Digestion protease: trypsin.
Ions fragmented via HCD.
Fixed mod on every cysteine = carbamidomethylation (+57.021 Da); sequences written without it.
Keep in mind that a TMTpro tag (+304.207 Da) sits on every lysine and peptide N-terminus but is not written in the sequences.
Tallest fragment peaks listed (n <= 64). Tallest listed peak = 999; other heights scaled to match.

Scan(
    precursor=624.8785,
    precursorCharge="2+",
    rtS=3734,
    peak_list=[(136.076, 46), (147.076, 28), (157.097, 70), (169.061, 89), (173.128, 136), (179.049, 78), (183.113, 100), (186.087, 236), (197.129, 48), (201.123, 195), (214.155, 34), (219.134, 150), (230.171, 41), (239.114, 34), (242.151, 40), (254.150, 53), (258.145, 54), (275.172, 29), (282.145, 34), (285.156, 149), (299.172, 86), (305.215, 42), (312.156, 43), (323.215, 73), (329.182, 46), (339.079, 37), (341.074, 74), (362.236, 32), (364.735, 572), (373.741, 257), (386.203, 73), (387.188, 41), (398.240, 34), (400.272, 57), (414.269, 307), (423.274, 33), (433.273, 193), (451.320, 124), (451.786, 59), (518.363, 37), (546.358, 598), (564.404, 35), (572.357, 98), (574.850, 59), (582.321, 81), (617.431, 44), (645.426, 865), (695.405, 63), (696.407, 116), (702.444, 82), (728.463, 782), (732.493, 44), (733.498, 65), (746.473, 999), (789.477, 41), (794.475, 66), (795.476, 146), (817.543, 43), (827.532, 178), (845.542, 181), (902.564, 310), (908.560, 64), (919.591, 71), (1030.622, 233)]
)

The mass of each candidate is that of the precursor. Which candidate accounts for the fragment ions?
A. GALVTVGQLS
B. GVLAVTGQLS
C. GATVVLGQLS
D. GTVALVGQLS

Answer: A (GALVTVGQLS). Matches among the b and y ions: 9 for A, 6 for B, 6 for C and 6 for D.

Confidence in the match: near certain
Peaks accounted for: int VG at 157.097, int GQ at 186.087, y2-H2O at 201.123, int QL-CO at 214.155, y2 at 219.134, int QL at 242.151, int TVG at 258.145, int VGQ at 285.156, int GQL at 299.172, intact tag at 305.215, y3-H2O at 329.182, b1 at 362.236, y4-H2O at 386.203, y4-NH3 at 387.188, int VGQL at 398.240, b2 at 433.273, a3 at 518.363, b3 at 546.358, a4 at 617.431, b4 at 645.426, b5-H2O at 728.463, b5 at 746.473, a6 at 817.543, b6-H2O at 827.532, b6 at 845.542, b7 at 902.564, b8 at 1030.622